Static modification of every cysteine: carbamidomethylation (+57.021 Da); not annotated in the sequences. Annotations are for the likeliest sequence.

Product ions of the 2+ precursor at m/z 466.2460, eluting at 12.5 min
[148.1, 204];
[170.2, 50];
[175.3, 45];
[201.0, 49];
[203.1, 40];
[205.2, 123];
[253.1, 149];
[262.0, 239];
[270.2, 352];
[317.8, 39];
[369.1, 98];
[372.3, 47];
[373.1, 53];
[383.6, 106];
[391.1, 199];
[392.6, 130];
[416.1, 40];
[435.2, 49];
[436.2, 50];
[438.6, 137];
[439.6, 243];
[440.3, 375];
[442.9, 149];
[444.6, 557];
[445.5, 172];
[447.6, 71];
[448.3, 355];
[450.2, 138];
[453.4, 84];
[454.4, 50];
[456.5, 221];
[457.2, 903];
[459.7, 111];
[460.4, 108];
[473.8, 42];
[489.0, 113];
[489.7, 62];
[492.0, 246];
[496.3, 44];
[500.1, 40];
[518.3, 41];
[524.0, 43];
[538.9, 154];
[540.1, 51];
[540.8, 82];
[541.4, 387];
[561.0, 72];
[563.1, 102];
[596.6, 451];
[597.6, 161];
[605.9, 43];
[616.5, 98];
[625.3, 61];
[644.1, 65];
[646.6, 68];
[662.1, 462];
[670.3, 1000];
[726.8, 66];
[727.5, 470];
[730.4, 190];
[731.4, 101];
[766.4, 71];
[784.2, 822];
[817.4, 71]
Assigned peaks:
148.1,y1
205.2,y2
253.1,b2-NH3
262.0,y3
270.2,b2
369.1,b3
373.1,y4-H2O
391.1,y4
440.3,b4
457.2,parent-H2O^2
492.0,y5
541.4,b5
563.1,y6
662.1,y7
670.3,b6
727.5,b7
766.4,b8-H2O
784.2,b8
Putative peptide: IRVATEGGE 0.99
Modified residues: none
Chemical formula: C38H66N12O15
Precursor error: +0.4 ppm
Bond coverage: 7 of 8
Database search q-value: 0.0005
Observed mass: 930.477 Da

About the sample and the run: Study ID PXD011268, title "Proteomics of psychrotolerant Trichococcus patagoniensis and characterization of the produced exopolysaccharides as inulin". Origin (species): Trichococcus patagoniensis. Experimental condition: strain: DSM 18806T; material: cells; treatment: growth at 30 °C; extract: French press lysate, in-gel tryptic digest; fraction: gel slice d. The protease used was trypsin. Acquisition: CID on LTQ Orbitrap. The fragment scans are low resolution (about ±0.5 m/z).